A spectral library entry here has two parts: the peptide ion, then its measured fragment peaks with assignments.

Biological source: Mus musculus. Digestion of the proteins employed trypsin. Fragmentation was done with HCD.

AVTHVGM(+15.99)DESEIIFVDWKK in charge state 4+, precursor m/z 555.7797
102.055 [35%] = immonium E;
110.071 [8%] = immonium H;
120.081 [50%] = immonium F;
129.102 [32%] = y1-H2O;
136.076 [19%];
143.118 [100%] = a2;
147.113 [12%] = y1;
159.092 [11%] = immonium W;
171.113 [21%] = b2;
173.129 [13%] = internal-VT-CO;
199.071 [30%] = internal-ES-H2O;
201.124 [11%] = internal-VT;
217.082 [25%] = internal-ES;
239.114 [12%] = internal-TH;
275.208 [14%] = y2;
315.182 [9%] = internal-WK;
330.166 [9%] = internal-SEI;
338.182 [10%] = internal-VTH;
362.135 [15%];
362.171 [11%] = internal-FVD;
388.219 [8%];
461.288 [21%] = y3;
489.278 [28%];
509.171 [10%];
523.768 [8%];
576.314 [27%] = y4;
602.363 [28%];
657.267 [12%];
675.383 [33%] = y5;
685.400 [11%];
749.398 [18%];
786.309 [9%];
796.384 [17%];
822.452 [79%] = y6;
827.373 [10%] = b8;
935.535 [42%] = y7;
1002.384 [22%];
1048.619 [9%] = y8;
1115.469 [11%];
1172.490 [15%] = b11
Match confidence: near certain

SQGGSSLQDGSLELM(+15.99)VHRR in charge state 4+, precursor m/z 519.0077
101.071 [64%] = immonium Q;
105.066 [31%];
129.102 [12%];
173.128 [15%];
175.119 [27%] = y1;
181.061 [11%];
216.098 [35%] = b2;
243.109 [14%] = internal-QGG;
244.093 [11%];
299.061 [43%];
382.238 [12%] = y6-CH4SO++;
385.219 [22%];
414.237 [15%] = y6++;
415.036 [16%];
446.759 [12%] = y7-CH4SO++;
451.157 [19%];
468.183 [22%];
469.166 [12%];
478.758 [28%] = y7++;
480.246 [13%];
486.194 [27%] = b6-H2O;
503.301 [13%] = y8-CH4SO++;
504.204 [20%] = b6;
535.300 [25%] = y8++;
546.817 [10%] = y9-CH4SO++;
575.327 [76%] = y10-CH4SO++;
578.817 [13%] = y9++;
607.327 [65%] = y10++;
624.331 [10%];
632.841 [100%] = y11-CH4SO++;
652.413 [20%];
655.835 [10%] = y11-H2O++;
656.330 [11%] = y11-NH3++;
664.840 [93%] = y11++;
679.351 [13%];
687.866 [15%];
688.358 [52%];
696.870 [46%] = y12-CH4SO++;
720.357 [47%] = y12-NH3++;
728.869 [40%] = y12++
Match confidence: near certain